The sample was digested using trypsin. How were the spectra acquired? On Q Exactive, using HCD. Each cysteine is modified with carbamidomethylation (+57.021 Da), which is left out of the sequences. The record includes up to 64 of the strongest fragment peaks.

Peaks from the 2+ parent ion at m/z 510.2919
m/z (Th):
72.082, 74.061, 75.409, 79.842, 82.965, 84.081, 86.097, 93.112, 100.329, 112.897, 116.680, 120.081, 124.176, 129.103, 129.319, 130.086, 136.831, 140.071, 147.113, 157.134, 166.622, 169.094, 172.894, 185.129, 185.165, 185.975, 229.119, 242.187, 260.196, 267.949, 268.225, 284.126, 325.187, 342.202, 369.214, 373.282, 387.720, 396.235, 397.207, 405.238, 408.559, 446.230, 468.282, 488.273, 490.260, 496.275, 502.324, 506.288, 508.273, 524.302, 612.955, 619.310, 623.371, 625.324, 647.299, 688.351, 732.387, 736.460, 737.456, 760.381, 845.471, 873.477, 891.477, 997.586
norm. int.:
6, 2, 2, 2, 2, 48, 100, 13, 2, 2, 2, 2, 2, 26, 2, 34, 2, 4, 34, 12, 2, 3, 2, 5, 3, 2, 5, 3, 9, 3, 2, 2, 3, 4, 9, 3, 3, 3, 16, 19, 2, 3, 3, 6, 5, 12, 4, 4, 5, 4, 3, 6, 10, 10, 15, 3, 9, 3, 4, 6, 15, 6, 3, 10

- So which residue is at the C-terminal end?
  Lysine (K)

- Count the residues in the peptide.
  The peptide has 8 residues.

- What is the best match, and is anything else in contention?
  KLM[+15.9949]EEILK
Confidence: confident
Alternatives: n/a

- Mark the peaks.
  147.113: y(1) +K; 260.196: y(2) +L; 373.282: y(3) +I; 502.324: y(4) +E; 891.477: y(7) +LM[+15.9949]E; 242.187: b(2) +KL; 647.299: b(5) +M[+15.9949]EE; 760.381: b(6) +I; 873.477: b(7) +L; 129.103: y(1)-H2O; 130.086: y(1)-NH3; 619.310: a(5); 84.081: imm K-NH3; 86.097: imm L/I

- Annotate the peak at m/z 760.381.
  Identity of m/z 760.381: b(6) - the first 6 residues (KLMEEI), charge 1+.